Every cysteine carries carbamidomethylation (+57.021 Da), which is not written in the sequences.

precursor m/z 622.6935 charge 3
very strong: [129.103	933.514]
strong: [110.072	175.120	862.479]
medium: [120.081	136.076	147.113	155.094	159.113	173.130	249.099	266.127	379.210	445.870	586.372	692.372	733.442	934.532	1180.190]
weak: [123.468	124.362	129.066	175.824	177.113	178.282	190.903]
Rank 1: HQIIAELKAEFGLLQR
ID confidence: confident, 99%
Mods: none | Theoretical neutral mass: 1865.0523 Da | Mass error: +3.4 ppm | Matched intensity: 58% | Source protein: Intraflagellar transport protein 81 homolog (IFT81, Q8WYA0) | Protein positions: 415-430 | Taxon: Homo sapiens | Order not shown by the fragments: H1-Q2, I4-E6, L7-K8, G12-Q15
Fragment ions: H immonium at 110.072, F immonium at 120.081, y1 at 175.120, b2-NH3 at 249.099, b2 at 266.127, b3 at 379.210, y5 at 586.372, b6 at 692.372, y6 at 733.442, y7 at 862.479, y8 at 933.514

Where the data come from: In terms of species, the sample is from Homo sapiens. Protease used: trypsin. For these spectra the fragmentation method was HCD.